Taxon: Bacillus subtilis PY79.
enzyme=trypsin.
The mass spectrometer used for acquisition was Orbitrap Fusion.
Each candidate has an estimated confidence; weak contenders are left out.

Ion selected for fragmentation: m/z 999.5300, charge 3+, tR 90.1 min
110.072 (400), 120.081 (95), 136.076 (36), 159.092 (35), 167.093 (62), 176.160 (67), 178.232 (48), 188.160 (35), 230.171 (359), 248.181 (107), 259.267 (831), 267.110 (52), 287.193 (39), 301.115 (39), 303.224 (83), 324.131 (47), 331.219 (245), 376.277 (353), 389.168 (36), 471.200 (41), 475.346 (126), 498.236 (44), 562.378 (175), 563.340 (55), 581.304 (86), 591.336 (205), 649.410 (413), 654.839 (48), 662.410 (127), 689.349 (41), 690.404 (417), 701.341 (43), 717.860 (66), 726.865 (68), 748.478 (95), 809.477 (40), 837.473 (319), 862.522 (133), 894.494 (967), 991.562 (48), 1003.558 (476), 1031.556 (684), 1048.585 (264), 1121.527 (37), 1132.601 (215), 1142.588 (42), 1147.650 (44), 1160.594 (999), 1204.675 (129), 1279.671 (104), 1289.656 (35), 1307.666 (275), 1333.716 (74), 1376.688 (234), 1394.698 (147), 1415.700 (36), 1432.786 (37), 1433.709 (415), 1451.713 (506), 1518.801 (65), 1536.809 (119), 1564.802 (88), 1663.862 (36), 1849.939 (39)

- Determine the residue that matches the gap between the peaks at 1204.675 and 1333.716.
  Difference 129.041, in line with glutamate (E) (residue mass 129.043).

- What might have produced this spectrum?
  (+229.16)-TPYVFGHEFSGIVEGVGENVSSVK(+229.16)
Confidence: near certain, 99%

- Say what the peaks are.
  {"y1+": 376.277, "y2+": 475.346, "y3+": 562.378, "y4+": 649.410, "y5+": 748.478, "y6+": 862.522, "y7+": 991.562, "y8+": 1048.585, "y9+": 1147.650, "y10+": 1204.675, "y11+": 1333.716, "y12+": 1432.786, "b1+": 331.219, "b3+": 591.336, "b4+": 690.404, "b5+": 837.473, "b6+": 894.494, "b7+": 1031.556, "b8+": 1160.594, "b9+": 1307.666, "b10+": 1394.698, "b11+": 1451.713, "b12+": 1564.802, "b13+": 1663.862, "b15+": 1849.939, "b8-H2O+": 1142.588, "b9-H2O+": 1289.656, "b10-H2O+": 1376.688, "b11-H2O+": 1433.709, "a1+": 303.224, "a3+": 563.340, "a4+": 662.410, "a5+": 809.477, "a7+": 1003.558, "a8+": 1132.601, "a9+": 1279.671, "a12+": 1536.809, "int. HE": 267.110, "int. GEN": 301.115, "int. GHE": 324.131, "int. FGHE": 471.200, "int. PYVFGH": 701.341, "imm(H)": 110.072, "imm(F)": 120.081, "imm(Y)": 136.076, "whole tag": 230.171}